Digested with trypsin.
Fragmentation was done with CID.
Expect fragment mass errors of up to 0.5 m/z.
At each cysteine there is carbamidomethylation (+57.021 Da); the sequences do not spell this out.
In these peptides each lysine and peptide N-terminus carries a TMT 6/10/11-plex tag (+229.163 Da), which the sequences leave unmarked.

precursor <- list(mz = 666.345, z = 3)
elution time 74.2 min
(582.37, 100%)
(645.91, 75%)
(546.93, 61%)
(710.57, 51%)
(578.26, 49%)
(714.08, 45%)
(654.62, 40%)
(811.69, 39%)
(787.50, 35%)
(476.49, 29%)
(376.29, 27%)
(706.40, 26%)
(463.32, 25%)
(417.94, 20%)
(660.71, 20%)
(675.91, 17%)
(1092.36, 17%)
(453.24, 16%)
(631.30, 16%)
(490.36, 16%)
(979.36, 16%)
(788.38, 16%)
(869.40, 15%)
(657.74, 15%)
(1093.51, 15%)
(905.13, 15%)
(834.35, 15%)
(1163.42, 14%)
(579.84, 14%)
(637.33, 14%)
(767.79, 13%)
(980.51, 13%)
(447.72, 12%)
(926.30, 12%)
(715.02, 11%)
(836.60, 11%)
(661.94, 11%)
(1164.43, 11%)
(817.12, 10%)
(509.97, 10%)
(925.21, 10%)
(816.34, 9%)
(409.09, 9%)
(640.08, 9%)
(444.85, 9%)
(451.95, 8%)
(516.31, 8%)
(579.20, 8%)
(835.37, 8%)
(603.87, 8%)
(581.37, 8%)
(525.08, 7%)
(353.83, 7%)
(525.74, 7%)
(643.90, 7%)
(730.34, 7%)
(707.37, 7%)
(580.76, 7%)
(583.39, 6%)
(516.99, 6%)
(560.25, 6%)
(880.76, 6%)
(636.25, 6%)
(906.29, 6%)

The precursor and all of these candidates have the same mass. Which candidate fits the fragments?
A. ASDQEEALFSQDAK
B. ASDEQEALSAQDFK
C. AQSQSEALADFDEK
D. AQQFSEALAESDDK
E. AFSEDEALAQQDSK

E - AFSEDEALAQQDSK.

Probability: 0.99
Fragment ions: 353.83 y4++, 376.29 y1, 417.94 y5++, 453.24 y6++, 463.32 y2, 490.36 b7++, 509.97 y7++, 546.93 b8++, 560.25 y3-H2O, 578.26 y3, 579.20 y3 13C, 582.37 b9++, 636.25 a4, 637.33 b10-H2O++, 706.40 y4, 707.37 y4 13C, 710.57 b11++, 767.79 b12++, 811.69 b13++, 834.35 y5, 835.37 y5 13C, 979.36 b7